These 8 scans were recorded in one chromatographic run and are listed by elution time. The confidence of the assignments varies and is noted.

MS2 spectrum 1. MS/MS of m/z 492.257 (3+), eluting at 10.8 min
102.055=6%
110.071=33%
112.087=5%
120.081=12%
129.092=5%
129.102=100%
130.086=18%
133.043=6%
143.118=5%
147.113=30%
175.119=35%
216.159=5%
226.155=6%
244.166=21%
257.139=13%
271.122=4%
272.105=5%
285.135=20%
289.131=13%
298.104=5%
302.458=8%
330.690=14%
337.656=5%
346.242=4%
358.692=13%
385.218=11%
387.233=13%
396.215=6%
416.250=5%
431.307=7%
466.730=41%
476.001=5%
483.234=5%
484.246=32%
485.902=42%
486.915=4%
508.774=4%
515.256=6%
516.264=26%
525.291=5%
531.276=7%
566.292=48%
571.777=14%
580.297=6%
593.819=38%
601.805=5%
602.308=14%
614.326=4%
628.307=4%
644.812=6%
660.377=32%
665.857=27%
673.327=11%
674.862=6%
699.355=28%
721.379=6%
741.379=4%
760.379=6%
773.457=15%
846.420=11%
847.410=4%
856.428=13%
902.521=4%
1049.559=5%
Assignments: no ion series assigned
Proposed sequence: not identified

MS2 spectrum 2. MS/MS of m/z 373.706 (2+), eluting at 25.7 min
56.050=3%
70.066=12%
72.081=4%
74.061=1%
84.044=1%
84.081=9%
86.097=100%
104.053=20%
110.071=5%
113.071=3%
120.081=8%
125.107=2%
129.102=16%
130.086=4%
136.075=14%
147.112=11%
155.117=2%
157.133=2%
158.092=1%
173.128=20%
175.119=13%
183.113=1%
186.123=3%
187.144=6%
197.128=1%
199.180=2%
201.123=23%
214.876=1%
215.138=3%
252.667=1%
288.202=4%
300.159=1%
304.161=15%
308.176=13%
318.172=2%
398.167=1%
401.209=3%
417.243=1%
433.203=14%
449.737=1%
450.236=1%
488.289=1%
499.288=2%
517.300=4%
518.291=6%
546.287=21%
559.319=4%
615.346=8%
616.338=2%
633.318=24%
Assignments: 147.112: y1 | 417.243: y4 | 546.287: y5 | 201.123: b2 | 129.102: y1-H2O | 130.086: y1-NH3 | 183.113: b2-H2O | 173.128: a2 | 84.044: imm(E-H2O) | 84.081: imm(K-NH3) | 86.097: imm(L/I)
Proposed sequence: SLEAAQK (confidence 70%)

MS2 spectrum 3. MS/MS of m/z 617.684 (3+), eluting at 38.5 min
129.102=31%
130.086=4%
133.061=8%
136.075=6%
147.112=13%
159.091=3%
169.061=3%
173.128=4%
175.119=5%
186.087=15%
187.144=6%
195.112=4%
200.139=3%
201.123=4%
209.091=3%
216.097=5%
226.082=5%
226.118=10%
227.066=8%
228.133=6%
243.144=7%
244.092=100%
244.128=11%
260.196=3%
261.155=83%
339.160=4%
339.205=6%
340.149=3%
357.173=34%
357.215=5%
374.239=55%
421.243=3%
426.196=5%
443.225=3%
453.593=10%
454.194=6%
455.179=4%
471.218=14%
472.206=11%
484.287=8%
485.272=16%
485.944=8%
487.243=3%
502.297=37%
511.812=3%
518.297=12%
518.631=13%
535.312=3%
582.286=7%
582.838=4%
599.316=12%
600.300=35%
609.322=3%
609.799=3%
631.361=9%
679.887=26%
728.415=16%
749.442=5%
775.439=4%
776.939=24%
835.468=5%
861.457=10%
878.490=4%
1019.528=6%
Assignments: 175.119: y1 | 582.838: y11(2+) | 631.361: y12(2+) | 679.887: y13(2+) | 728.415: y14(2+) | 776.939: y15(2+) | 518.297: y15(3+) | 186.087: b2 | 169.061: b2-NH3 | 518.631: y15(3+) isotope
Proposed sequence: ANIPPPPPPRPPPPPPGR (confidence 90%)

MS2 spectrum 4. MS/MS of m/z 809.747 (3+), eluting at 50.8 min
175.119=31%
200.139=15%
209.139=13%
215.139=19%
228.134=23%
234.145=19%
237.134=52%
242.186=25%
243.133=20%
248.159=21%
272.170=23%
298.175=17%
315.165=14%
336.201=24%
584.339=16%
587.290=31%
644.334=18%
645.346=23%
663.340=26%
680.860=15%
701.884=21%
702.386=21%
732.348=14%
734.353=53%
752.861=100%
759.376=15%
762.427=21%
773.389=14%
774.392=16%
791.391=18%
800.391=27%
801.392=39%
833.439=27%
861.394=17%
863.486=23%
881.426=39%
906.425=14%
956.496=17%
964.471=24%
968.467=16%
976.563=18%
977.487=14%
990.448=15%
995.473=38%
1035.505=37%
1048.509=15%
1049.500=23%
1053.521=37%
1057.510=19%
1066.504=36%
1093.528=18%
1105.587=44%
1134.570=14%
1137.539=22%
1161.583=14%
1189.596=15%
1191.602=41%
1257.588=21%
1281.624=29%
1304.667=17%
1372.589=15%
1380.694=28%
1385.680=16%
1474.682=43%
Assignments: 175.119: y1 | 272.170: y2 | 587.290: y5 | 734.353: y6 | 881.426: y7 | 995.473: y8 | 1066.504: y9 | 1137.539: y10 | 1057.510: y20(2+) | 242.186: b2 | 645.346: b13(2+) | 680.860: b14(2+) | 977.487: b19(2+) | 1048.509: y9-H2O
Proposed sequence: LKAPPSHTVTADAAANFFNSNPR isolated at M+1 (confidence 90%)

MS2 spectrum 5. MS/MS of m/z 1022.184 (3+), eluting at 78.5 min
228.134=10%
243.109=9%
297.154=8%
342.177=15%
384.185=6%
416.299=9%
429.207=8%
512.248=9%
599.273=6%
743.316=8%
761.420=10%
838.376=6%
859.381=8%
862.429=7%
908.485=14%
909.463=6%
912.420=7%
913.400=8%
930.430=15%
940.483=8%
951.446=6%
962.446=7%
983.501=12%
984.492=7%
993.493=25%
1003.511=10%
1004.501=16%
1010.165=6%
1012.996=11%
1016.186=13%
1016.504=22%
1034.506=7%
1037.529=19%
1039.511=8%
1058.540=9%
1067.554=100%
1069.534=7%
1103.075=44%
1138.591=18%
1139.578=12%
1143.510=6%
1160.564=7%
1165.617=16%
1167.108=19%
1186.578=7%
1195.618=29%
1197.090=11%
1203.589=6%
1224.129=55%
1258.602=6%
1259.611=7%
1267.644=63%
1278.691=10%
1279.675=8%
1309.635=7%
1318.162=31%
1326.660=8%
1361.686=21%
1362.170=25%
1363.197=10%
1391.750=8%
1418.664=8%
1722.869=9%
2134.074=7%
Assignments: no ion series assigned
Proposed sequence: unknown

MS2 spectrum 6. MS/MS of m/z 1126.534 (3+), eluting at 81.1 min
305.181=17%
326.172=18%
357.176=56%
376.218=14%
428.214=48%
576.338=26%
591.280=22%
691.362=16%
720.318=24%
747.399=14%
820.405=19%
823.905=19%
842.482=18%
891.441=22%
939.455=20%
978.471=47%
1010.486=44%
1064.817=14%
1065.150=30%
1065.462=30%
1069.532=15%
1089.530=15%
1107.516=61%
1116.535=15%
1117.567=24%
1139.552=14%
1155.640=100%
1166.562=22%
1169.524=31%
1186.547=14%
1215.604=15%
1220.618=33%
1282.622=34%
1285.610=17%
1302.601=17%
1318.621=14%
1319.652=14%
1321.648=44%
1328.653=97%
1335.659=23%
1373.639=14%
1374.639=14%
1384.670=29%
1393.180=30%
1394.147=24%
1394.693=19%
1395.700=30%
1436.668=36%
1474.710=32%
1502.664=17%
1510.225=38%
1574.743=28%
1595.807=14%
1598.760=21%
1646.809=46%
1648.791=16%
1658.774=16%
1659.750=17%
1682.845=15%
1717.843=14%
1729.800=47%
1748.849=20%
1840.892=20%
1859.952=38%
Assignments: no ion series assigned
Proposed sequence: no peptide assigned

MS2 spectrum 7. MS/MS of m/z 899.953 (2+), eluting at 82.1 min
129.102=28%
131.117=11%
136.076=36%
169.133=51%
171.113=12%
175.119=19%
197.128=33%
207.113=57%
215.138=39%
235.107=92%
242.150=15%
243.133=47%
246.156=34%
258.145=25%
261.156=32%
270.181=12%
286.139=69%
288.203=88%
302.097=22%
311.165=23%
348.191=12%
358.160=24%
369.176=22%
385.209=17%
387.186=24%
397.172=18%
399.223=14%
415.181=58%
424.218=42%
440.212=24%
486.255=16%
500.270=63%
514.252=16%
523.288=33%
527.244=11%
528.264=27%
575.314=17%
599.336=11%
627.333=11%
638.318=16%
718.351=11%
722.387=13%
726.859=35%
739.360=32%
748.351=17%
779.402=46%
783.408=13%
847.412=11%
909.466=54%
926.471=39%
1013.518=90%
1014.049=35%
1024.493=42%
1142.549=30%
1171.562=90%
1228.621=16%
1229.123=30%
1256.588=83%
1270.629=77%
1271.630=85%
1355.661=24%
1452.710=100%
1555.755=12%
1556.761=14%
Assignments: no ion series assigned
Proposed sequence: unassigned
Some peaks fit a peptide that may have been co-isolated: AYLPVNESFGFTADLR, 2+, precursor 900.45. Ions: 175.119: y1 | 235.107: b2 | 288.203: y2 | 348.191: b3 | 575.314: y5 | 722.387: y6 | 779.402: y7 | 926.471: y8 | 1142.549: y10 | 1256.588: y11 | 1355.661: y12 | 1452.710: y13

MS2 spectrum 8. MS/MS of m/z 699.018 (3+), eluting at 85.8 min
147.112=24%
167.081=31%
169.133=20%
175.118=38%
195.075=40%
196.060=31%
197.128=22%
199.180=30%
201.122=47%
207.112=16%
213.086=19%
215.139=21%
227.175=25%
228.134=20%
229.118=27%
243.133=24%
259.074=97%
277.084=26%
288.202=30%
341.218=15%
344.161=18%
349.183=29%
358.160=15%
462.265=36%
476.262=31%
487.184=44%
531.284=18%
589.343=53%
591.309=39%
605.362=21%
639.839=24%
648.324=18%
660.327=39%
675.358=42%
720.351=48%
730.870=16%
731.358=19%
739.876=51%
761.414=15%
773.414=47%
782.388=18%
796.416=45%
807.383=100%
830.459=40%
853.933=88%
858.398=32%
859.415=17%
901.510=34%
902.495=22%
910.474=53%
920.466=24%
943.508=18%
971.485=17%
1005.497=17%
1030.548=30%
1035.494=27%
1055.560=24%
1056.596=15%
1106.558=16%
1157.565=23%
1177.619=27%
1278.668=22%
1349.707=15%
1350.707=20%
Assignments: no ion series assigned
Proposed sequence: not identified
Some peaks fit a peptide that may have been co-isolated: EM(+15.99)IDLEATFEKLENELR, 3+, precursor 699.35. Ions: 175.118: y1 | 277.084: b2 | 288.202: y2 | 660.327: y5 | 773.414: y6 | 901.510: y7 | 1030.548: y8 | 1177.619: y9 | 1278.668: y10 | 1349.707: y11

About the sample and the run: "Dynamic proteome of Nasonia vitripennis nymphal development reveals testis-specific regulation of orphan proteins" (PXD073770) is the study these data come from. Species sampled: Nasonia vitripennis. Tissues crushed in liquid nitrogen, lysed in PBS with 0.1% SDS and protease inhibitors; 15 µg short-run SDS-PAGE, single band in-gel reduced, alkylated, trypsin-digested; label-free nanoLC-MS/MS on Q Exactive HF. Enzyme used for proteolysis: trypsin. Acquisition instrument: Q Exactive HF.